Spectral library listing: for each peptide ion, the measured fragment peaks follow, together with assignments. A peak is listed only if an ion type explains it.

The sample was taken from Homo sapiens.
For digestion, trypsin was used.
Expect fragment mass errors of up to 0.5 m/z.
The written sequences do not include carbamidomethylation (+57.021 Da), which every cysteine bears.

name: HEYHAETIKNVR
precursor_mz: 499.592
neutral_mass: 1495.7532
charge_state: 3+
Ion m/z	Relative	Annotation
136.08	284	immonium Y
175.06	357	y1
267.05	246	b2
284.12	612	b4(2+)
384.17	430	b6(2+)
430.15	238	b3
435.02	224	b7(2+)
491.23	435	b8(2+)
493.82	1000	precursor-H2O(3+)
516.29	429	y4
629.35	599	y5
730.39	290	y6
END
Match confidence: high